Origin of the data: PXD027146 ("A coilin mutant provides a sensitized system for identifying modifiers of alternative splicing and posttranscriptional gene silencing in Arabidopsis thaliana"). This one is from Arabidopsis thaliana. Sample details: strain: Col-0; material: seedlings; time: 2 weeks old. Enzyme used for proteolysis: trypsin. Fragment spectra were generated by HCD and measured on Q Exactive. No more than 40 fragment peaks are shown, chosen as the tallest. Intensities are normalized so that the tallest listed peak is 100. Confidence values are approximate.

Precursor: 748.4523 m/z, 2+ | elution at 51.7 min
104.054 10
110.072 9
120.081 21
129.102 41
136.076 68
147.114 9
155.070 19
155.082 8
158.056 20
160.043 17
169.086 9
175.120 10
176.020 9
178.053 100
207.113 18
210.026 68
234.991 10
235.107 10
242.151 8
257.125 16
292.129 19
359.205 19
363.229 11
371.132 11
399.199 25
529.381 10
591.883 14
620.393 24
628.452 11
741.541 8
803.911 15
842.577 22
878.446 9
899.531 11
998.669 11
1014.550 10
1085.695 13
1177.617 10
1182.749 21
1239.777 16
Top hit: (carb)-NVGPSGVTIVIIRK 85%; or something unlisted 15%
Molecular formula: C66H118N20O19
Theoretical neutral mass: 1494.8882 Da
Precursor mass error: +1.2 ppm
Cleavages seen: 10 of 13
Neutral mass: 1494.890 Da
Order not fixed by the main ion series: G6-V7, I11-R13
Interpreted peaks: 129.102: y1-18; 620.393: y12^2; 842.577: y7; 1182.749: y11; 158.056: b1; 1239.777: y12; 257.125: b2; 591.883: y11^2; 1085.695: y10; 998.669: y9; 628.452: y5; 529.381: y4; 147.114: y1; 741.541: y6